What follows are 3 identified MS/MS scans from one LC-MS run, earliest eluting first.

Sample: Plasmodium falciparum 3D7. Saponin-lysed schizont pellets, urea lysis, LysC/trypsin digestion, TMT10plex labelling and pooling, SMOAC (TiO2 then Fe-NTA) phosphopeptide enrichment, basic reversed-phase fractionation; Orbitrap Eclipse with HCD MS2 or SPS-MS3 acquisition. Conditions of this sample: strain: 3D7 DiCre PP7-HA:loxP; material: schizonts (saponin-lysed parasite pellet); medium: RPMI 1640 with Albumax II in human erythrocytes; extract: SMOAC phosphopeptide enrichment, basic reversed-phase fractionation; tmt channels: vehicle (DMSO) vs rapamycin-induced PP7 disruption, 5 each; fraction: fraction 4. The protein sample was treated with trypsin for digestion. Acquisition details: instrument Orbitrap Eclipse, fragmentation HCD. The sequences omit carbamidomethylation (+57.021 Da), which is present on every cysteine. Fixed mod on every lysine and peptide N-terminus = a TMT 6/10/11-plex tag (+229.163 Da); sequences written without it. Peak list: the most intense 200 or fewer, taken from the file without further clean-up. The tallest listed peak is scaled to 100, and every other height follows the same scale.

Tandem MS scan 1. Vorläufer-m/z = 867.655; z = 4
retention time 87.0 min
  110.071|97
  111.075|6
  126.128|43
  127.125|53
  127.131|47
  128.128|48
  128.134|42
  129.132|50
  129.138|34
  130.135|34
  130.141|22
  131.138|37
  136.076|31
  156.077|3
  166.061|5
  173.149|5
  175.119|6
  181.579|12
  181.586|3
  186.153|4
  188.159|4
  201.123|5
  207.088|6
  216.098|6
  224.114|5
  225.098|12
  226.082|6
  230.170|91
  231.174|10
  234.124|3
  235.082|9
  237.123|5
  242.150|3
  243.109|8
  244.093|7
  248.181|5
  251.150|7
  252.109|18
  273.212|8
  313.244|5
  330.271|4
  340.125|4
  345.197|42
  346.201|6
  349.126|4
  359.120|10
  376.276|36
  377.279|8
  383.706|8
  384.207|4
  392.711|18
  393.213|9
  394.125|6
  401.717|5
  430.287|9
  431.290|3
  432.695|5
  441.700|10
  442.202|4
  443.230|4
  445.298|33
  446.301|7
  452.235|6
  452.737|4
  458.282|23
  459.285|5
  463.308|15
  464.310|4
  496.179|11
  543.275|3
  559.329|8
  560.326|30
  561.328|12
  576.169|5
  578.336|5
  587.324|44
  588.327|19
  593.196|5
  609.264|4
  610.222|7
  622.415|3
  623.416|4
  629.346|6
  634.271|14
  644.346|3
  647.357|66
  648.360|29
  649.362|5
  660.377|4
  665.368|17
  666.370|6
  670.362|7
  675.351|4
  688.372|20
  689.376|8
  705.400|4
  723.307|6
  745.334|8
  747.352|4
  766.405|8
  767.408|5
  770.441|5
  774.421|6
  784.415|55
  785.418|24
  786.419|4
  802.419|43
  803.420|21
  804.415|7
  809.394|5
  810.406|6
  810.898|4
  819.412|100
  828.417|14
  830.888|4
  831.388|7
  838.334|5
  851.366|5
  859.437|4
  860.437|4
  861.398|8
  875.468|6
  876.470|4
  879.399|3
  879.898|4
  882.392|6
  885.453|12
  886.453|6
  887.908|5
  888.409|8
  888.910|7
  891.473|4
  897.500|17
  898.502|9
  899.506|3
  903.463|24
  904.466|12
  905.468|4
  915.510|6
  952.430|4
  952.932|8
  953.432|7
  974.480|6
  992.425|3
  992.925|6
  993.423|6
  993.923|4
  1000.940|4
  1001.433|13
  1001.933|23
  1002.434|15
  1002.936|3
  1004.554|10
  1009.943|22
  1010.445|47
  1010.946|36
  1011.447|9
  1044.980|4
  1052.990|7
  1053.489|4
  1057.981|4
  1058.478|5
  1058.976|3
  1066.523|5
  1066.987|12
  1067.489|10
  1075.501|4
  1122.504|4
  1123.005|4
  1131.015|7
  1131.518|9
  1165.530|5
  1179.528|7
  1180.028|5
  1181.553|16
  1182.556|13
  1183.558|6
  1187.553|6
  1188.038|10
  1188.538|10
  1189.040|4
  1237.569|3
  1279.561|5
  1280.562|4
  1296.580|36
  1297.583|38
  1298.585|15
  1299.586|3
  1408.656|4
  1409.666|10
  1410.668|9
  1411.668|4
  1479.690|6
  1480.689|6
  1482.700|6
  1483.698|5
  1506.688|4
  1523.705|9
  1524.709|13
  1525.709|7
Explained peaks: immonium H at 110.071 | intact tag at 230.170 | y4-H3PO4+ at 647.357 | tag reporter at 127.125 | tag reporter at 129.132 | tag reporter at 128.128 | tag reporter at 127.131 | b15++ isotope at 1010.445 | b3+ at 587.324 | tag reporter at 126.128 | b5+ at 802.419 | b1+ at 345.197 | tag reporter at 128.134 | b9+ isotope at 1297.583 | tag reporter at 131.138 | y1+ at 376.276 | b9+ at 1296.580 | b15++ 2nd isotope at 1010.946 | tag reporter at 129.138 | tag reporter at 130.135 | y2-H2O+ at 445.298 | immonium Y at 136.076 | y3-H2O+ at 560.326 | y4-H3PO4+ isotope at 648.360 | b6+ at 903.463 | b15-NH3++ isotope at 1001.933 | b2+ at 458.282 | tag reporter at 130.141 | b15++ at 1009.943 | b5+ isotope at 803.420 | b4+ at 688.372 | b3+ isotope at 588.327 | y5-H3PO4++ at 392.711 | NH internal at 252.109 | y6-H3PO4+ at 897.500 | b8+ at 1181.553 | b9+ 2nd isotope at 1298.585 | y2+ at 463.308 | b15-NH3++ 2nd isotope at 1002.434 | b8+ isotope at 1182.556 | b15-NH3++ at 1001.433 | b11+ isotope at 1524.709 | b6+ isotope at 904.466 | y3-H2O+ isotope at 561.328 | b6-H2O+ at 885.453 | HNED internal at 496.179 | NED internal at 359.120 | y5++ at 441.700 | b10+ at 1409.666 | intact tag isotope at 231.174 | b11+ at 1523.705 | b10+ isotope at 1410.668 | y5-H3PO4++ isotope at 393.213 | y6-H3PO4+ isotope at 898.502 | b15++ 3rd isotope at 1011.447 | a2+ at 430.287 | b4+ isotope at 689.376 | b13++ isotope at 888.409 | b14++ isotope at 952.932 | y4+ at 745.334 | QN internal at 243.109 | y1+ isotope at 377.279 | a3+ at 559.329 | IH internal at 251.150 | b14++ 2nd isotope at 953.432 | y2-H2O+ isotope at 446.301 | NE internal at 244.093 | b11+ 2nd isotope at 1525.709 | b12++ isotope at 831.388 | b4-H2O+ at 670.362 | b13++ 2nd isotope at 888.910 | YDD internal at 394.125 | y5+ at 882.392 | b1+ isotope at 346.201 | b8+ 2nd isotope at 1183.558 | b6-H2O+ isotope at 886.453 | a5+ at 774.421 | a6+ at 875.468 | TN internal at 216.098 | immonium H isotope at 111.075 | NE-H2O internal at 226.082 | b2+ isotope at 459.285 | b9-NH3+ at 1279.561 | y4-H3PO4+ 2nd isotope at 649.362 | b7+ at 1066.523 | b13++ at 887.908 | y5-H2O++ at 432.695 | NH-CO internal at 224.114 | y3+ at 578.336 | b16-NH3++ isotope at 1058.478 | b14++ at 952.430 | b9-NH3+ isotope at 1280.562 | b15-H2O++ at 1000.940 | b6+ 2nd isotope at 905.468 | b12++ at 830.888 | b16-NH3++ at 1057.981 | y5++ isotope at 442.202 | a6+ isotope at 876.470 | b10+ 2nd isotope at 1411.668 | y2+ isotope at 464.310 | b11-NH3+ at 1506.688 | b13-NH3++ isotope at 879.898 | a4+ at 660.377 | b16-NH3++ 2nd isotope at 1058.976 | a2+ isotope at 431.290 | b9+ 3rd isotope at 1299.586 | b15-NH3++ 3rd isotope at 1002.936 | b13-NH3++ at 879.399 | y6-H3PO4+ 2nd isotope at 899.506 | IQ internal at 242.150
Top hit: DIETNTYDDINHNEDIQNVIHS[Phospho]DSK
Probability correct: 0.95
PTMs: phosphorylation on S22; Calculated mass: 3466.5931 Da; Cleavages seen: 20 of 24; Protein match: Merozoite organizing protein (PF3D7_0917000, Q8I2Y3); Neutral mass: 3466.591 Da

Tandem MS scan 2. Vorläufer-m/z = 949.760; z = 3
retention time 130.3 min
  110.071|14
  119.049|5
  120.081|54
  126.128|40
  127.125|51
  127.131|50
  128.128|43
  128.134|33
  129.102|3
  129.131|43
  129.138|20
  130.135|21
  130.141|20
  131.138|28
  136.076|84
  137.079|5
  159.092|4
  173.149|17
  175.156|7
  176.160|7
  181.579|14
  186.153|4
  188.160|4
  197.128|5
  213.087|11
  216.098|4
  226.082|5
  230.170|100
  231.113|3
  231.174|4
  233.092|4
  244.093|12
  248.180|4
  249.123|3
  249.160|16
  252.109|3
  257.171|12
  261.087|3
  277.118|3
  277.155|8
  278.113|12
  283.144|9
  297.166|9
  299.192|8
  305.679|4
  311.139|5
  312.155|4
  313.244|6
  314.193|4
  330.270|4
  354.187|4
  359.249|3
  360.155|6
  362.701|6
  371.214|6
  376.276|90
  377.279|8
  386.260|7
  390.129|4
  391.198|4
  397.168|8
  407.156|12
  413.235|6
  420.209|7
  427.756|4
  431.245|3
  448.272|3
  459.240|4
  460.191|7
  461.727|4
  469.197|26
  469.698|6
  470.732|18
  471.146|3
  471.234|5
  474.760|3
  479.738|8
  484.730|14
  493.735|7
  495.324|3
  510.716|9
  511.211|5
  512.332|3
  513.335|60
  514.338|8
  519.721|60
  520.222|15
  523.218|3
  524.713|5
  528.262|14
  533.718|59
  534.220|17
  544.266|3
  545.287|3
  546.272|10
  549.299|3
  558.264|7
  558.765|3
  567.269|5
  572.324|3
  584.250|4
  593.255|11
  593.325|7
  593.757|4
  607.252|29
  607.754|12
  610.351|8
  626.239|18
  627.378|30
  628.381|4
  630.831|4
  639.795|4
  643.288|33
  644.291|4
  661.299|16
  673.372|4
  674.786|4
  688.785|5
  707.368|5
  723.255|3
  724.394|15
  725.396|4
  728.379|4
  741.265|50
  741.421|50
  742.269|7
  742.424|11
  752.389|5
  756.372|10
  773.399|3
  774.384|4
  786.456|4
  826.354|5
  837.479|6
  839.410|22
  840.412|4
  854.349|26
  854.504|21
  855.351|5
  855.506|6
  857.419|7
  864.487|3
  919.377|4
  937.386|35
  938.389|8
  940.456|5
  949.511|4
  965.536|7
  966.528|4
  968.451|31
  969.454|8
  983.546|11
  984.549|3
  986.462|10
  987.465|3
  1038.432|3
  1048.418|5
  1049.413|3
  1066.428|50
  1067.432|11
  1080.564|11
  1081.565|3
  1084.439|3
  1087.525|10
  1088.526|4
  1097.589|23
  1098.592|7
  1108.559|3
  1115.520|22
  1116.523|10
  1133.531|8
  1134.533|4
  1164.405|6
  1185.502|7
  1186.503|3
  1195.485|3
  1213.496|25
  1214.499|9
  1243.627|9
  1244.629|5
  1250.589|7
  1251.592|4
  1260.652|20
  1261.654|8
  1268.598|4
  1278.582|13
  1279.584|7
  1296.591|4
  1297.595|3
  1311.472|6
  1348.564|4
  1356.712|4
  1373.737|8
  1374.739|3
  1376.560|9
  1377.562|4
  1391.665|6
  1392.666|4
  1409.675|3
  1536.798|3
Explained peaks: intact tag at 230.170 | y1+ at 376.276 | immonium Y at 136.076 | y2+ at 513.335 | immonium F at 120.081 | tag reporter at 127.125 | b7-H3PO4+ at 1066.428 | tag reporter at 127.131 | b4+ at 741.265 | y4+ at 741.421 | tag reporter at 129.131 | tag reporter at 128.128 | tag reporter at 126.128 | b6-H3PO4+ at 937.386 | b4-H3PO4+ at 643.288 | tag reporter at 128.134 | y3+ at 627.378 | tag reporter at 131.138 | b5+ at 854.349 | b8-H3PO4+ at 1213.496 | y7+ at 1097.589 | tag reporter at 130.135 | y5+ at 854.504 | tag reporter at 129.138 | y8+ at 1260.652 | tag reporter at 130.141 | b3+ at 626.239 | YL-CO internal at 249.160 | y4-NH3+ at 724.394 | immonium H at 110.071 | b3-H3PO4+ at 528.262 | YNE internal at 407.156 | YN internal at 278.113 | y2++ at 257.171 | NE internal at 244.093 | y6+ at 983.546 | b7-H3PO4+ isotope at 1067.432 | y4+ isotope at 742.424 | y7-NH3+ at 1080.564 | b5-H3PO4+ at 756.372 | FY-CO internal at 283.144 | b8-H3PO4+ isotope at 1214.499 | y8-NH3+ at 1243.627 | b9-H3PO4+ at 1376.560 | y8+ isotope at 1261.654 | y1+ isotope at 377.279 | b6-H3PO4+ isotope at 938.389 | b1+ at 397.168 | y3-NH3+ at 610.351 | y9+ at 1373.737 | YL internal at 277.155 | y2+ isotope at 514.338 | y6-H2O+ at 965.536 | b4+ isotope at 742.269 | y7+ isotope at 1098.592 | b7+ at 1164.405 | y4-NH3++ at 362.701 | b2-H3PO4+ at 413.235 | y5-NH3+ at 837.479 | b8+ at 1311.472 | y5+ isotope at 855.506 | y4++ at 371.214 | immonium Y isotope at 137.079 | NE-H2O internal at 226.082 | FY internal at 311.139 | b5+ isotope at 855.351 | y8-NH3+ isotope at 1244.629 | b2+ at 511.211 | a5+ at 826.354 | y5++ at 427.756 | b4-H3PO4+ isotope at 644.291 | y9-NH3+ at 1356.712 | intact tag isotope at 231.174 | y3+ isotope at 628.381 | b9-H3PO4+ isotope at 1377.562 | y3-NH3++ at 305.679 | LYN internal at 391.198 | y4-NH3+ isotope at 725.396 | y8++ at 630.831 | y3++ at 314.193 | NE-CO internal at 216.098 | EF internal at 277.118 | NH internal at 252.109 | y1-NH3+ at 359.249 | y6+ isotope at 984.549 | b4-H2O+ at 723.255 | y7-NH3+ isotope at 1081.565 | y2-H2O+ at 495.324 | y10+ at 1536.798 | EF-CO internal at 249.123 | y9+ isotope at 1374.739 | y7++ at 549.299
Top hit: S[Phospho]NDDLT[Phospho]EFYLYNEINNHK
Probability correct: 0.99
PTMs: phosphorylation on S1 and phosphorylation on T6; Calculated mass: 2846.2607 Da; Cleavages seen: 16 of 17; Protein match: Uncharacterized protein (PF3D7_1464500, Q8IKJ2); Neutral mass: 2846.258 Da

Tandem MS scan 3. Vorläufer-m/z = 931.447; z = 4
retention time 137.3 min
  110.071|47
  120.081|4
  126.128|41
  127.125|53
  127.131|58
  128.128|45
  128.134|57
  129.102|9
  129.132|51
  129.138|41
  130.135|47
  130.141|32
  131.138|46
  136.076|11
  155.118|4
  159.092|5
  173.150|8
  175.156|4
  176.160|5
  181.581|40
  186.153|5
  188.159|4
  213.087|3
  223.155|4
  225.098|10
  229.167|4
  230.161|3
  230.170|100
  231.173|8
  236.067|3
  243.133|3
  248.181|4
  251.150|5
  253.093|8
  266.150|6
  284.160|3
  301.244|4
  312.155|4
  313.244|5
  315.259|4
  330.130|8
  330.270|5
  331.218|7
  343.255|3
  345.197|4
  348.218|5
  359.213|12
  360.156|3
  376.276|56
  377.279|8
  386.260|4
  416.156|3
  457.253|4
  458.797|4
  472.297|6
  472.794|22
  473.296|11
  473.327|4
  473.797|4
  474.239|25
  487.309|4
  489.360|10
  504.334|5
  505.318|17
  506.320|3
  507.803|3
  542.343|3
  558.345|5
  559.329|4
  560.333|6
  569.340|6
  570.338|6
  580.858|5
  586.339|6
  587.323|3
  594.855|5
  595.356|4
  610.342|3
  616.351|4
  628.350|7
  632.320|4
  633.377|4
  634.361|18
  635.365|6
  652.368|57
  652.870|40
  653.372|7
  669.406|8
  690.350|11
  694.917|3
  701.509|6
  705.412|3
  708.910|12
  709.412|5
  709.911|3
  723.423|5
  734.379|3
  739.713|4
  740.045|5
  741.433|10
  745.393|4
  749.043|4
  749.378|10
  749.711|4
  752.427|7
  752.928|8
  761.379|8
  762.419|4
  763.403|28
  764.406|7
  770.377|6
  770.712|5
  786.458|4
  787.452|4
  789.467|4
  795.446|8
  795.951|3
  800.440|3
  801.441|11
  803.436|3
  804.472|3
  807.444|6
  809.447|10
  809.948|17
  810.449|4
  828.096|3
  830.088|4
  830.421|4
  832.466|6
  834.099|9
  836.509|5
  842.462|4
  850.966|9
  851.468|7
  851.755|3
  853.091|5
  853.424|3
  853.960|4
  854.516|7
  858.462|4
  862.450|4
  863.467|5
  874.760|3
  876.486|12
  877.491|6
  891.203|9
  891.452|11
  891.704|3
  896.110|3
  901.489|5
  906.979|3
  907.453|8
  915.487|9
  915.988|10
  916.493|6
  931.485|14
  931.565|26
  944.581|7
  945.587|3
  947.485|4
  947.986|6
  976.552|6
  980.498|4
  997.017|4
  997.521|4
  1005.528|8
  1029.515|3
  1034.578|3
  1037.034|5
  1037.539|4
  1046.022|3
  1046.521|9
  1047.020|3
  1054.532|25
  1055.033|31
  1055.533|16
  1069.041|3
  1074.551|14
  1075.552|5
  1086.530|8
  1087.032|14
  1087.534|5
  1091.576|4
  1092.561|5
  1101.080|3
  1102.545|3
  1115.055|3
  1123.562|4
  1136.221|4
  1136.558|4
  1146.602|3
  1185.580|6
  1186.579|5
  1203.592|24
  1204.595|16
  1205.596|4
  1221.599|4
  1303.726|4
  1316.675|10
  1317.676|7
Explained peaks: intact tag at 230.170 | tag reporter at 127.131 | tag reporter at 128.134 | b7++ at 652.368 | y1+ at 376.276 | tag reporter at 127.125 | tag reporter at 129.132 | immonium H at 110.071 | tag reporter at 130.135 | tag reporter at 131.138 | tag reporter at 128.128 | tag reporter at 126.128 | tag reporter at 129.138 | b7++ isotope at 652.870 | tag reporter at 130.141 | y4+ at 763.403 | b2+ at 474.239 | y8-H3PO4+ at 1203.592 | b4++ at 472.794 | y3+ at 634.361 | y2+ at 505.318 | b10++ isotope at 809.948 | y8-H3PO4+ isotope at 1204.595 | y7-H3PO4+ at 1074.551 | b14++ isotope at 1087.032 | y5+ at 876.486 | b8++ at 708.910 | b1+ at 359.213 | immonium Y at 136.076 | b4++ isotope at 473.296 | b10++ at 809.447 | y9-H3PO4+ at 1316.675 | DH-CO internal at 225.098 | y1+ isotope at 377.279 | b14++ at 1086.530 | intact tag isotope at 231.173 | b9++ isotope at 752.928 | DH internal at 253.093 | y6+ at 1005.528 | b9++ at 752.427 | b4+ at 944.581 | y9-H3PO4+ isotope at 1317.676 | a1+ at 331.218 | b7++ 2nd isotope at 653.372 | y4+ isotope at 764.406 | b6-NH3++ at 586.339 | b15+++ at 770.377 | b12++ isotope at 947.986 | y3+ isotope at 635.365 | y5+ isotope at 877.491 | b6++ at 594.855 | b8++ isotope at 709.412 | HI internal at 251.150 | y7-H3PO4+ isotope at 1075.552 | b14++ 2nd isotope at 1087.534 | b15+++ isotope at 770.712 | b10++ 2nd isotope at 810.449 | b7+ at 1303.726 | b6++ isotope at 595.356 | HI-CO internal at 223.155 | y3-H2O+ at 616.351 | y4-H2O+ at 745.393 | y2-H2O+ at 487.309 | a3+ at 559.329 | b12++ at 947.485 | y8-H3PO4+ 2nd isotope at 1205.596 | immonium F at 120.081 | b4++ 2nd isotope at 473.797 | b3+ at 587.323 | PFD internal at 360.156 | b4+ isotope at 945.587 | YDH internal at 416.156 | y2+ isotope at 506.320 | IE internal at 243.133 | b10-H2O++ at 800.440 | b8++ 2nd isotope at 709.911
Top hit: EDIKPFDISNM[Oxidation]EYDHIES[Phospho]EIEEEK
Probability correct: 0.98
PTMs: oxidation on M11 and phosphorylation on S18; Calculated mass: 3721.7567 Da; Cleavages seen: 18 of 23; Protein match: Uncharacterized protein (PF3D7_1447100, Q8IL01); Neutral mass: 3721.759 Da